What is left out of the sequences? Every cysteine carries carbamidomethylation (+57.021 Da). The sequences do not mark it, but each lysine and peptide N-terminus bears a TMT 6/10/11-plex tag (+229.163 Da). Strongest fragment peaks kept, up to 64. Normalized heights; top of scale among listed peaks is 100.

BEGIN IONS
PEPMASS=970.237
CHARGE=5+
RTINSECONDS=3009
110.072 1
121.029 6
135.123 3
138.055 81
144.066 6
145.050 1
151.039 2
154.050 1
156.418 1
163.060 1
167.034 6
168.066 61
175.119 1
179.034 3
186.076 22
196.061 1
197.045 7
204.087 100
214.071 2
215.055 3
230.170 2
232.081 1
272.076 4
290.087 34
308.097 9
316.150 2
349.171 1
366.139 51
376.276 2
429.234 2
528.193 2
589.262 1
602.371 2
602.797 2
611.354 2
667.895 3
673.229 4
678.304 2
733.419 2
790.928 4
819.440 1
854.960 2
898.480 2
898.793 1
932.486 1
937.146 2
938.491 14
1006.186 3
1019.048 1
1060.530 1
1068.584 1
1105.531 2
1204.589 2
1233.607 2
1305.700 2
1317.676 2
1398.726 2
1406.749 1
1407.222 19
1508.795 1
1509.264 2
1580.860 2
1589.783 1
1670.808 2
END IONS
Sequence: YKGTAGNALMDGASQLVGEN[+2236.7623]R
Reliability: high
Share of listed intensity explained: 83%
Protein match: Fibrinogen beta chain (Fgb, Q8K0E8)
Position in protein: 365-385
Species: Mus musculus
Labelled peaks: 138.06 is oxonium HexNAc fragment; 144.07 is oxonium HexNAc fragment; 168.07 is oxonium HexNAc-2H2O; 175.12 is y1; 186.08 is oxonium HexNAc-H2O; 204.09 is oxonium HexNAc; 230.17 is cleaved tag; 290.09 is oxonium NeuGc-H2O; 308.10 is oxonium NeuGc; 366.14 is oxonium HexHexNAc; 528.19 is oxonium Hex2HexNAc; 611.35 is b8++; 667.90 is b9++; 733.42 is b10++; 790.93 is b11++; 819.44 is b12++; 854.96 is b13++; 898.48 is b14++; 938.49 is Y1+++; 1006.19 is Y2+++; 1019.05 is b16++; 1068.58 is b17++; 1305.70 is Y0++; 1407.22 is Y1++; 1580.86 is b11; 1589.78 is Y3++; 1670.81 is Y4++

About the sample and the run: The analysed material came from Mus musculus. Sample details: material: liver; extract: phosphopeptides (IMAC enrichment). Proteins were digested with trypsin. MS2 spectra: HCD, acquired on Q Exactive Plus.